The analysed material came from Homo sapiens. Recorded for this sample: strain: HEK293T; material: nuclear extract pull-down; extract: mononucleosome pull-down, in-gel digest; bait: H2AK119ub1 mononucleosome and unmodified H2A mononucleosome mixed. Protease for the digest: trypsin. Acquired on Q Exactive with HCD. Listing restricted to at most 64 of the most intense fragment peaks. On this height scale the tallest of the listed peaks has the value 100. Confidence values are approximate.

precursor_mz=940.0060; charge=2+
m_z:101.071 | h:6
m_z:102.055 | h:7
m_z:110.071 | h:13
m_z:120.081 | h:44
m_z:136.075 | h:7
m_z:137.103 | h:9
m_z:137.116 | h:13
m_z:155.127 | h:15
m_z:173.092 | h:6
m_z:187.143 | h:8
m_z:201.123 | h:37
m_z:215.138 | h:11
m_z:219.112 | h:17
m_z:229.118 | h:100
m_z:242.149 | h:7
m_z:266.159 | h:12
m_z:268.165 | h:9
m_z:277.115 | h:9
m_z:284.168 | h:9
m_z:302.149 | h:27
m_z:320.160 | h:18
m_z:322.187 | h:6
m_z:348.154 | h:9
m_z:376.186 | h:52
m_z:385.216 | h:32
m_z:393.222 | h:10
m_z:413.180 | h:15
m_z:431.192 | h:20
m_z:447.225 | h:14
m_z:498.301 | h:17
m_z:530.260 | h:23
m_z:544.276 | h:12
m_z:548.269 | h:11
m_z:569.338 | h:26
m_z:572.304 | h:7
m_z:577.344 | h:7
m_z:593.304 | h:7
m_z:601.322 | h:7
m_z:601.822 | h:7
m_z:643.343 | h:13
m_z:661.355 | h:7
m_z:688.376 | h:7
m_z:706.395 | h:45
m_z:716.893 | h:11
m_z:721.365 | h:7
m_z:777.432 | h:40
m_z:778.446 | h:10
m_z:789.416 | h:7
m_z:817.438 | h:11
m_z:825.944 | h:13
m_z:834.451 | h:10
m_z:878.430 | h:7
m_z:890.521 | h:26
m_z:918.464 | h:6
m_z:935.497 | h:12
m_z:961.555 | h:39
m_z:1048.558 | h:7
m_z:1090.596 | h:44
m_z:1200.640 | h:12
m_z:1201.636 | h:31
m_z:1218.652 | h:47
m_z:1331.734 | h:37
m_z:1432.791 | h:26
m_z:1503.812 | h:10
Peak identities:
101.071 imm Q
102.055 imm E
110.071 imm H
120.081 imm F
137.116 y1-18
155.127 y1
173.092 AT internal
187.143 TL-28 internal
201.123 a2
215.138 TL internal
219.112 FA internal
229.118 b2
242.149 LQ internal
266.159 y2-18
277.115 EF internal
284.168 y2
302.149 FAT-18 internal
320.160 FAT internal
322.187 LAH internal
348.154 EFA internal
376.186 b3
385.216 y3
393.222 ALAH internal
447.225 b4
498.301 y4
530.260 b5-18
548.269 b5
569.338 y5
601.322 y11-17(2+)
601.822 y11-17(2+) 13C
643.343 b6-18
661.355 b6
688.376 y6-18
706.395 y6
716.893 y13(2+)
777.432 y7
789.416 b7
817.438 y15-17(2+)
825.944 y15(2+)
890.521 y8
918.464 b8
961.555 y9
1090.596 y10
1200.640 y11-18
1201.636 y11-17
1218.652 y11
1331.734 y12
1432.791 y13
1503.812 y14
Call: VEFATLQEALAHALTEK[Label:13C(6)15N(2)] (0.99)
PTMs: a heavy SILAC label on K17
Theoretical neutral mass: 1877.9978 Da
Error: -0.2 ppm
Backbone bonds with an ion: 15 of 16
Protein match: Nuclear mitotic apparatus protein 1 (NUMA1, Q14980)
Organism: Homo sapiens
Order not fixed by the main ion series: V1-E2